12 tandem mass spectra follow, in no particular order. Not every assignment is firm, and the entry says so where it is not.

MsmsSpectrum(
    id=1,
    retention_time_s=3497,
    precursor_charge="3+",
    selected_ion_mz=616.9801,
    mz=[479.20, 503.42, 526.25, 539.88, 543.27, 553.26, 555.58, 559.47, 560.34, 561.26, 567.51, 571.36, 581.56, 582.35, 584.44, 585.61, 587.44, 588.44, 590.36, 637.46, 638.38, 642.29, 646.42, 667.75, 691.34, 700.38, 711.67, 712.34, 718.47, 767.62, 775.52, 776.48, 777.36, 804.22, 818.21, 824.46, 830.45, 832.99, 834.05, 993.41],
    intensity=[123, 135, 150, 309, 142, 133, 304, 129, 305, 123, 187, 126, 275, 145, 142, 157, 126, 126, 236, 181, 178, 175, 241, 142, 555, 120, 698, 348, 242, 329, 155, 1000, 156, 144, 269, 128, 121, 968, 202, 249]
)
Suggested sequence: ALIEMEK[Label:13C(6)15N(2)]QQQDQVDR[Label:13C(6)15N(4)]
Confidence: very strong, 99%
Lower-ranked matches: none close
Mass error: +1.0 ppm | Bonds covered: 6 of 14 | Source protein: Non-POU domain-containing octamer-binding protein (NONO, Q15233)
Peaks accounted for:
  642.29 y(5)
  646.42 y(10)²⁺
  711.67 y(11)²⁺ +M
  776.48 y(12)²⁺ +E
  555.58 y(13)³⁺ +I
  775.52 b(13)²⁺
  832.99 y(13)²⁺ or b(14)²⁺

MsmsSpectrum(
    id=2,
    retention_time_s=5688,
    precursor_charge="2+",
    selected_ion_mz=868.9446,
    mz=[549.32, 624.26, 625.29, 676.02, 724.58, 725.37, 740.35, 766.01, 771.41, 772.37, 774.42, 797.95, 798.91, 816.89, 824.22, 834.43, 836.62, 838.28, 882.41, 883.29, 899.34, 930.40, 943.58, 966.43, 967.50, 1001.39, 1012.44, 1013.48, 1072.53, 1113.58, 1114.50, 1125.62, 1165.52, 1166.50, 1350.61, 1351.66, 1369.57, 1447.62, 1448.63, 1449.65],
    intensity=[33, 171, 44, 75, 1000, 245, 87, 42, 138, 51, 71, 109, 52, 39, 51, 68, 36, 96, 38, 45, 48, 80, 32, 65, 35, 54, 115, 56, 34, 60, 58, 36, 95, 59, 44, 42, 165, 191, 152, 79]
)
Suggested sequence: AAM[Oxidation]PPQIIQFPEDQK[Label:13C(6)15N(2)]
Confidence: very strong, 99%
Lower-ranked matches: none close
Mass error: +3.0 ppm | Bonds covered: 8 of 14 | Source protein: Myosin light chain kinase, smooth muscle (MYLK, Q15746)
Peaks accounted for:
  624.26 y(5)
  771.41 y(6) +F
  899.34 y(7) +Q
  1012.44 y(8) +I
  1125.62 y(9) +I
  1350.61 y(11) +PQ
  676.02 y(11)²⁺
  1447.62 y(12) +P
  724.58 y(12)²⁺
  797.95 y(13)²⁺ +M[Oxidation]
  838.28 b(8)
  966.43 b(9) +Q
  1113.58 b(10) +F
  882.41 y(7)-NH3
  625.29 y(5) iso1
  772.37 y(6) iso1
  967.50 b(9) iso1
  1013.48 y(8) iso1
  1351.66 y(11) iso1
  1448.63 y(12) iso1

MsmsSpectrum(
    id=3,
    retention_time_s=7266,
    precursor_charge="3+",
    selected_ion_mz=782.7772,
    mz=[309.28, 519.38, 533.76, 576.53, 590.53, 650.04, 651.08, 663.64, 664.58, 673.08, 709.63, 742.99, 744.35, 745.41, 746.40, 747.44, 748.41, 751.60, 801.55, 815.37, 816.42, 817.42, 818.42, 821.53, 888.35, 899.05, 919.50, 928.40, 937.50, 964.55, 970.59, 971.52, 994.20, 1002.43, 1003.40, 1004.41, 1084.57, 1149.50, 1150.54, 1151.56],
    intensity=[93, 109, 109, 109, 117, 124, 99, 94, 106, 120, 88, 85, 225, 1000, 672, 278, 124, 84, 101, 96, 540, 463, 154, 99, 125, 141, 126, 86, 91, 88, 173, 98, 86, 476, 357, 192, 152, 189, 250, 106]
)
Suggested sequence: ESK[Label:2H(4)]K[Label:2H(4)]EDLVFIFWAPESAPLK[Label:2H(4)]
Confidence: strong, 90%
Lower-ranked matches: none close
Mass error: +1.6 ppm | Bonds covered: 7 of 19
Peaks accounted for:
  519.38 y(5)
  745.41 y(7) +PE
  816.42 y(8) +A
  1002.43 y(9) +W
  1149.50 y(10) +F
  937.50 b(8)
  1084.57 b(9) +F
  673.08 b(11)²⁺ +IF
  801.55 b(13)²⁺ +WA
  919.50 b(8)-H2O
  590.53 b(10)-H2O²⁺
  1003.40 y(9) iso1

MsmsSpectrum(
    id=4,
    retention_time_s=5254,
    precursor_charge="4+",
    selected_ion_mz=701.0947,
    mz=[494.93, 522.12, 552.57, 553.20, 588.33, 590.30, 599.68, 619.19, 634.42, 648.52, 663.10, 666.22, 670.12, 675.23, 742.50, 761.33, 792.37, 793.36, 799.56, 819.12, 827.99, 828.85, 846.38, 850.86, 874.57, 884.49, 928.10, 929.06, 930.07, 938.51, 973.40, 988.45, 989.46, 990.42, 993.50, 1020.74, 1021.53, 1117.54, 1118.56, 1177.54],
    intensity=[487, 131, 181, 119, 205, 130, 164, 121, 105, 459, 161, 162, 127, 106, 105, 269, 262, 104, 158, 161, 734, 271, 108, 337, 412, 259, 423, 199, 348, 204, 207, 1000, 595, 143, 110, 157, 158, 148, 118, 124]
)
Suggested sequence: NHPSVIIWSLGNESGHGANH[Carbamidomethyl]DALYR
Confidence: very weak, 15%
Lower-ranked matches: NHPSVIIWSLGNESGHGANHD[Carbamidomethyl]ALYR [very weak, 10%]; NHPSVIIWSLGNESGH[Carbamidomethyl]GANHDALYR [very weak, 10%]; other [moderate, 65%]
Localization is not certain.
Peaks accounted for, assuming the first:
  522.12 y(4)
  634.42 y(11)²⁺
  742.50 y(13)²⁺ +ES
  799.56 y(14)²⁺ +N
  827.99 y(15)²⁺ +G
  552.57 y(15)³⁺
  928.10 y(17)²⁺ +SL
  850.86 y(23)³⁺
  648.52 b(6)
  761.33 b(7) +I
  619.19 y(17)³⁺ or y(5)-H2O
  884.49 y(16)²⁺ or b(17)-H2O²⁺

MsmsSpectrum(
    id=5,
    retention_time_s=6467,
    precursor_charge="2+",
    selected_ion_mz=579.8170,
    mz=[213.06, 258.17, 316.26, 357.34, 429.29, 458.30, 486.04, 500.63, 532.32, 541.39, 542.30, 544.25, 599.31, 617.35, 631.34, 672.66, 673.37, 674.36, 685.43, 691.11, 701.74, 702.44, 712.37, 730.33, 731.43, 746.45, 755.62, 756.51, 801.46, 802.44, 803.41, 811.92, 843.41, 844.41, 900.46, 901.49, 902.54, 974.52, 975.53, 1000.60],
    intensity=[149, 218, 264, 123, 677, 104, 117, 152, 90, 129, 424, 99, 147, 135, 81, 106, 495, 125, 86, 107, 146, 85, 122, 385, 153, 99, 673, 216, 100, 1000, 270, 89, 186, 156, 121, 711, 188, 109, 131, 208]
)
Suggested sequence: SAVVEMLIMR[Label:13C(6)15N(4)]
Confidence: very strong, 99%
Lower-ranked matches: none close
Mass error: +1.6 ppm | Bonds covered: 8 of 9 | Source protein: Scaffold protein ILK (ILK, Q13418)
Peaks accounted for:
  316.26 y(2) +MR[Label:13C(6)15N(4)]
  429.29 y(3) +I
  542.30 y(4) +L
  673.37 y(5) +M
  802.44 y(6) +E
  901.49 y(7) +V
  1000.60 y(8) +V
  258.17 b(3) +SAV
  357.34 b(4) +V
  617.35 b(6) +EM
  730.33 b(7) +L
  843.41 b(8) +I
  974.52 b(9) +M
  599.31 b(6)-H2O
  712.37 b(7)-H2O
  458.30 a(5)
  702.44 a(7)
  674.36 y(5) iso1
  731.43 b(7) iso1
  803.41 y(6) iso1
  902.54 y(7) iso1

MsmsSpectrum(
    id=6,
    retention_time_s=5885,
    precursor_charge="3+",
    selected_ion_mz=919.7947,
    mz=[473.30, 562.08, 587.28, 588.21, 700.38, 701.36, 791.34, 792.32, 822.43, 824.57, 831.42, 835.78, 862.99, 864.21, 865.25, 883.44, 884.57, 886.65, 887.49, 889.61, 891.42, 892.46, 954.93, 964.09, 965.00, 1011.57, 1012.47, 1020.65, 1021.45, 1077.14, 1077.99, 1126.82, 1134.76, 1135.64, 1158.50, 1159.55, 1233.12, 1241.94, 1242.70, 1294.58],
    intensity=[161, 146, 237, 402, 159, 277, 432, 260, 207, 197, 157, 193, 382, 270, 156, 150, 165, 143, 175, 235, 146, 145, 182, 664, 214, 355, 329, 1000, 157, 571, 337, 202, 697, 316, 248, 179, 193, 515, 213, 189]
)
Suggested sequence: QFDVDILISGHTHK[Label:13C(6)15N(2)]FEAFEHENK[Label:13C(6)15N(2)]
Confidence: strong, 90%
Lower-ranked matches: none close
Mass error: +3.4 ppm | Bonds covered: 9 of 22 | Source protein: Vacuolar protein sorting-associated protein 29 (VPS29, Q9UBQ0)
Peaks accounted for:
  1011.57 y(8)
  1158.50 y(9) +F
  1294.58 y(10) +K[Label:13C(6)15N(2)]
  835.78 y(13)²⁺ +HTH
  964.09 y(16)²⁺ +ISG
  1020.65 y(17)²⁺ +L
  1077.14 y(18)²⁺ +I
  1134.76 y(19)²⁺ +D
  1241.94 y(21)²⁺ +DV
  831.42 b(7)
  954.93 y(16)-H2O²⁺
  587.28 b(5)-H2O
  588.21 b(5)-NH3
  700.38 b(6)-H2O
  701.36 b(6)-NH3
  1159.55 y(9) iso1

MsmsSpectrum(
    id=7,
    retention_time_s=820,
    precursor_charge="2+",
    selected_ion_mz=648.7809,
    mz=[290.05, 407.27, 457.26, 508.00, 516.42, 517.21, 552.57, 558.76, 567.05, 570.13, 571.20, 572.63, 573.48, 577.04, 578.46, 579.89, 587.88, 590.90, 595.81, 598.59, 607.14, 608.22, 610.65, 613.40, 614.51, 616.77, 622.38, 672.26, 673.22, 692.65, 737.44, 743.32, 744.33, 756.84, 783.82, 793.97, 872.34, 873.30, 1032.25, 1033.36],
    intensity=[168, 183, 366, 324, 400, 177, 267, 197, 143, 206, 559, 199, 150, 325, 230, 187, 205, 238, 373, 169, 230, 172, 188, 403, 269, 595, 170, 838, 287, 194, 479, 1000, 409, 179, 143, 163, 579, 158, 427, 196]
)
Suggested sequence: YTC[Carbamidomethyl]EATNGSGAR[Label:13C(6)15N(4)]
Confidence: very strong, 99%
Lower-ranked matches: none close
Mass error: +2.5 ppm | Bonds covered: 6 of 11 | Source protein: Myosin light chain kinase, smooth muscle (MYLK, Q15746)
Peaks accounted for:
  457.26 y(5)
  571.20 y(6) +N
  672.26 y(7) +T
  743.32 y(8) +A
  872.34 y(9) +E
  1032.25 y(10) +C[Carbamidomethyl]
  607.14 b(5)-H2O
  673.22 y(7) iso1
  744.33 y(8) iso1
  873.30 y(9) iso1
  1033.36 y(10) iso1

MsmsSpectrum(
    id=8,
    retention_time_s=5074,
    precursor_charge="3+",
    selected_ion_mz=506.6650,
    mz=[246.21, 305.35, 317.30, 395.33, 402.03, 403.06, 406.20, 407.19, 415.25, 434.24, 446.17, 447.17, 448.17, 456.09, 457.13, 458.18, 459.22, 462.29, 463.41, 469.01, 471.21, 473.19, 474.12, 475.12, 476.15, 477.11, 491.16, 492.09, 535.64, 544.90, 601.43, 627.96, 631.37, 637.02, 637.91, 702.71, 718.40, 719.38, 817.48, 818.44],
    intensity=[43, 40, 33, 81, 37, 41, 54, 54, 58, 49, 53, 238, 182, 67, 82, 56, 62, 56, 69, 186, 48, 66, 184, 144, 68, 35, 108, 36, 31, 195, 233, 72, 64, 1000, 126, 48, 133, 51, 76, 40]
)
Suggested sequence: LK[Label:2H(4)]ALGTLVSHVTLR[Label:13C(6)]
Confidence: very strong, 99%
Lower-ranked matches: none close
Mass error: +2.2 ppm | Bonds covered: 8 of 13 | Source protein: Stalled ribosome sensor GCN1 (GCN1, Q92616)
Peaks accounted for:
  395.33 y(3) +TLR[Label:13C(6)]
  631.37 y(5) +HV
  718.40 y(6) +S
  817.48 y(7) +V
  544.90 y(10)²⁺ +GTL
  601.43 y(11)²⁺ +L
  637.02 y(12)²⁺ +A
  469.01 y(13)³⁺ +K[Label:2H(4)]
  246.21 b(2) +LK[Label:2H(4)]
  317.30 b(3) +A
  719.38 y(6) iso1
  818.44 y(7) iso1

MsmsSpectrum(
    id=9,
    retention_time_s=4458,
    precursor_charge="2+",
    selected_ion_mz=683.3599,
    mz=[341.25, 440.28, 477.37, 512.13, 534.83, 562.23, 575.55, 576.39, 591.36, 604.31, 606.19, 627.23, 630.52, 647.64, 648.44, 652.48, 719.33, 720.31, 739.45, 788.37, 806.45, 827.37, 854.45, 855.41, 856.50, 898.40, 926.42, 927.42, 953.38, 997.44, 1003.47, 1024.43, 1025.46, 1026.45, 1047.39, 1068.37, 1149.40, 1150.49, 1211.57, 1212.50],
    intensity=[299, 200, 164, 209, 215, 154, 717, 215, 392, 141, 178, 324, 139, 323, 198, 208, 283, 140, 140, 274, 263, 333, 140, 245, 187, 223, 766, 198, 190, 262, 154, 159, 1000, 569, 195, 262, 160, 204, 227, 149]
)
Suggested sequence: R[Label:13C(6)15N(4)]TEDDSLVVWK[Label:13C(6)15N(2)]
Confidence: very strong, 99%
Lower-ranked matches: none close
Mass error: -0.2 ppm | Bonds covered: 7 of 10 | Source protein: Serine/threonine-protein kinase Nek9 (NEK9, Q8TD19)
Peaks accounted for:
  341.25 y(2) +WK[Label:13C(6)15N(2)]
  440.28 y(3) +V
  652.48 y(5) +LV
  739.45 y(6) +S
  854.45 y(7) +D
  512.13 b(4)
  627.23 b(5) +D
  827.37 b(7) +SL
  926.42 b(8) +V
  1025.46 b(9) +V
  1211.57 b(10) +W
  591.36 y(10)-H2O²⁺
  898.40 a(8)
  927.42 b(8) iso1
  1026.45 b(9) iso1
  1212.50 b(10) iso1

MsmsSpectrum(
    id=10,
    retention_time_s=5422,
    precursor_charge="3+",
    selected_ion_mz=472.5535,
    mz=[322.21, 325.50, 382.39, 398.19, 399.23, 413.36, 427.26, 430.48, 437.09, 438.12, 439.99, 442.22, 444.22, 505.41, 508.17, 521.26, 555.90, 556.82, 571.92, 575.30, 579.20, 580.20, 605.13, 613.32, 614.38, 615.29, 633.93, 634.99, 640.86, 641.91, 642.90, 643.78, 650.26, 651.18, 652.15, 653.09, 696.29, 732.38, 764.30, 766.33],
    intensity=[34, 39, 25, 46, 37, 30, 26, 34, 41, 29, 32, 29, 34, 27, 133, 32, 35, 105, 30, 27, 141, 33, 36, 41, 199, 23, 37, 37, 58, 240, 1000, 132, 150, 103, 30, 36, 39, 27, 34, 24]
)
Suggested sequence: MGDADYLAAWHR[Label:13C(6)15N(4)]
Confidence: very strong, 99%
Lower-ranked matches: none close
Mass error: +4.2 ppm | Bonds covered: 8 of 11 | Source protein: Protein deacetylase HDAC6 (HDAC6, Q9UBN7)
Peaks accounted for:
  508.17 y(3) +WHR[Label:13C(6)15N(4)]
  579.20 y(4) +A
  650.26 y(5) +A
  521.26 y(8)²⁺ +DYL
  556.82 y(9)²⁺ +A
  614.38 y(10)²⁺ +D
  642.90 y(11)²⁺ +G
  653.09 b(6)
  766.33 b(7) +L
  580.20 y(4) iso1

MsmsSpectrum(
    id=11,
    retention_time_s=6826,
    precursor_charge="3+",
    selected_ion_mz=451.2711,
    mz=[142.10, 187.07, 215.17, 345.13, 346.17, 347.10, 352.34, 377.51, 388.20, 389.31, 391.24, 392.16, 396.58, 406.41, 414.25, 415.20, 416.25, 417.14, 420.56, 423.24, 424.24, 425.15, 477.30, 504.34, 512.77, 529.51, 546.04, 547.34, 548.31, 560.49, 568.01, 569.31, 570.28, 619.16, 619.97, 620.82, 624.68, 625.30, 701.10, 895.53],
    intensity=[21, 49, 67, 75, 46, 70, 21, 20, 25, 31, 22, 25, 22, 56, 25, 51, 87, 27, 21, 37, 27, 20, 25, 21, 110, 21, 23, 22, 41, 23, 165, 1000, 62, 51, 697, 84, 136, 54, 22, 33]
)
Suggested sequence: ITLESFLAWK[Label:13C(6)15N(2)]K[Label:13C(6)15N(2)]
Confidence: very strong, 99%
Lower-ranked matches: none close
Mass error: +2.4 ppm | Bonds covered: 6 of 10 | Source protein: Zinc finger CCCH domain-containing protein 15 (ZC3H15, Q8WU90)
Peaks accounted for:
  477.30 y(3) +WK[Label:13C(6)15N(2)]K[Label:13C(6)15N(2)]
  548.31 y(4) +A
  895.53 y(7) +SFL
  512.77 y(8)²⁺ +E
  569.31 y(9)²⁺ +L
  619.97 y(10)²⁺ +T
  215.17 b(2) +IT
  187.07 a(2)

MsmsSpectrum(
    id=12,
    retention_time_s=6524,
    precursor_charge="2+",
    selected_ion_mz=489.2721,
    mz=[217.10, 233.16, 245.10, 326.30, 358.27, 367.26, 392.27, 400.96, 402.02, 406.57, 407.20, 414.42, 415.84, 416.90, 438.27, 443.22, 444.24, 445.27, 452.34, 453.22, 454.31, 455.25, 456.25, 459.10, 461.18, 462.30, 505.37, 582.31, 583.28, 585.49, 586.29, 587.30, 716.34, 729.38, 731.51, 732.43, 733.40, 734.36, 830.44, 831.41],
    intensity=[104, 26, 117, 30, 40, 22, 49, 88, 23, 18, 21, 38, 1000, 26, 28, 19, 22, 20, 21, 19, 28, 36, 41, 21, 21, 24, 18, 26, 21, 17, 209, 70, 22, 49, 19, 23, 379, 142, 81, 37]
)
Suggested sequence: FPFLFNGK[Label:13C(6)15N(2)]
Confidence: weak, 50%
Lower-ranked matches: FPFIFNGK[Label:13C(6)15N(2)] [weak, 50%]
Mass alone cannot separate the I and L versions.
Peaks accounted for, assuming the first:
  326.30 y(3) +NGK[Label:13C(6)15N(2)]
  586.29 y(5) +LF
  733.40 y(6) +F
  367.26 y(6)²⁺
  830.44 y(7) +P
  415.84 y(7)²⁺
  245.10 b(2) +FP
  392.27 b(3) +F
  455.25 y(4)-H2O
  456.25 y(4)-NH3
  716.34 y(6)-NH3
  217.10 a(2)
  587.30 y(5) iso1
  734.36 y(6) iso1
  831.41 y(7) iso1

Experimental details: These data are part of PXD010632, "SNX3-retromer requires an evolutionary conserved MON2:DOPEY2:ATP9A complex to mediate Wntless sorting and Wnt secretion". Organism(s): Homo sapiens. Conditions of this sample: strain: RPE-1; material: cell lysate; extract: GFP nanotrap immunoprecipitation; silac channels: GFP (light), GFP-SNX3 (medium), GFP-SNX12 (heavy). Protease for the digest: trypsin. Spectra were acquired by CID fragmentation; the instrument was LTQ Orbitrap Velos. Fragment tolerance: 0.5 m/z.